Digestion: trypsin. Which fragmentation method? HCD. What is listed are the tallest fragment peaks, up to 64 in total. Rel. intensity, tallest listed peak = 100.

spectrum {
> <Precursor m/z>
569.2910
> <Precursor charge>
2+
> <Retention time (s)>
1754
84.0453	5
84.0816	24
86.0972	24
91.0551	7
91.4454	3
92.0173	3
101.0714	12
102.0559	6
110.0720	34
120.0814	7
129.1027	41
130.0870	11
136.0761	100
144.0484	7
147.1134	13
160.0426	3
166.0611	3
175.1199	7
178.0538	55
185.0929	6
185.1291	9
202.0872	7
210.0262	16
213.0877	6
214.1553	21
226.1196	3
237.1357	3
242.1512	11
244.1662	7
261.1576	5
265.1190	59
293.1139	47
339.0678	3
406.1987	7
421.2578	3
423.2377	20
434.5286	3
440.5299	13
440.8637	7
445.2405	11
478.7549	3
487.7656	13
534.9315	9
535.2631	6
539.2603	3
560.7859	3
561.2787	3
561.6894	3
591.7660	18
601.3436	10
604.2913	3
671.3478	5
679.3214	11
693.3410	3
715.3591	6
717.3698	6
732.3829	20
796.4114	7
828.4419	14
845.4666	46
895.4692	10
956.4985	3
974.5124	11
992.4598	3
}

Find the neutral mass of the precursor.
1136.567 Da, the result of (m/z minus 1.00728) times 2.

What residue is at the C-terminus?
K, that is, lysine.

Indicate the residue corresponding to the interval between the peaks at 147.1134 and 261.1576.
Observed 114.0442, residue mass 114.0429, matched to asparagine (N).

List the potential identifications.
YELMRPSNK [near certain]

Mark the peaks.
mz,ion
84.05,imm(E-H2O)
84.08,imm(K-NH3)
86.10,imm(L/I)
102.06,imm(E)
129.10,y1-H2O
130.09,y1-NH3
136.08,imm(Y)
147.11,y1
185.09,int. PS
261.16,y2
265.12,a2
293.11,b2
406.20,b3
423.24,y7^2+
445.24,y4
478.75,y8-H2O^2+
601.34,y5
693.34,b5
715.36,y6-NH3
732.38,y6
828.44,y7-NH3
845.47,y7
956.50,y8-H2O
974.51,y8

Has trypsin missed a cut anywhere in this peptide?
None.

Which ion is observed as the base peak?
m/z 136.0761 corresponds to imm(Y), i.e. the immonium ion of tyrosine.

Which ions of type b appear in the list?
b2, b3 and b5.